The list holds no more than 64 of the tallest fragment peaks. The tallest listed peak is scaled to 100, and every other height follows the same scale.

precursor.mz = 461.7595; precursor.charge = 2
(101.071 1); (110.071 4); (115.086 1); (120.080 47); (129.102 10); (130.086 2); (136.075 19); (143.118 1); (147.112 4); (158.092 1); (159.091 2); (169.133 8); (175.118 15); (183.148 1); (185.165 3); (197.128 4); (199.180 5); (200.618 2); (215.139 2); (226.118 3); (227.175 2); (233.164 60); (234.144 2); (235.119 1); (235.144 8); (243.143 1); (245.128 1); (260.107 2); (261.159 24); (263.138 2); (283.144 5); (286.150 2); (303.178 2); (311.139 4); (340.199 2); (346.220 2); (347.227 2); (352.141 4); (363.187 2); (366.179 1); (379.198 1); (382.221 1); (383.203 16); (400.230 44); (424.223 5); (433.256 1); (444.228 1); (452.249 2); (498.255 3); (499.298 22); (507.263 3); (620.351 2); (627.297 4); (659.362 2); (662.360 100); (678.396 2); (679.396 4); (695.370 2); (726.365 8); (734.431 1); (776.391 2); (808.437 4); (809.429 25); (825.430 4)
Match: LFYVPQR
How sure: 0.99
Other candidates: none close
Chemical formula: C45H67N11O10 | Mass error: -3.0 ppm | Share of listed intensity explained: 80% | Cleavages seen: 6 of 6 | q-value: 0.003 | Organism: Homo sapiens
What each peak is: 175.118 is y1+, 303.178 is y2+, 400.230 is y3+, 499.298 is y4+, 662.360 is y5+, 809.429 is y6+, 261.159 is b2+, 424.223 is b3+, 158.092 is y1-NH3+, 286.150 is y2-NH3+, 382.221 is y3-H2O+, 383.203 is y3-NH3+, 233.164 is a2+, 169.133 is int VP-CO, 197.128 is int VP, 226.118 is int PQ, 235.144 is int YV-CO, 263.138 is int YV, 283.144 is int FY-CO, 311.139 is int FY, 507.263 is int FYVP, 101.071 is immonium Q, 120.080 is immonium F, 136.075 is immonium Y

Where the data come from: The sample originates from Homo sapiens. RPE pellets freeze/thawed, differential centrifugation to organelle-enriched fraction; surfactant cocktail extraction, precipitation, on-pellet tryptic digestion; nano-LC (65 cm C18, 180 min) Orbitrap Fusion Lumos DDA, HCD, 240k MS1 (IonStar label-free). Conditions of this sample: material: retinal pigment epithelium, organelle-enriched fraction; clinical group: early AMD (Minnesota Grading System stage 2). The proteins underwent trypsin digestion. For these measurements the instrument was Orbitrap Fusion Lumos.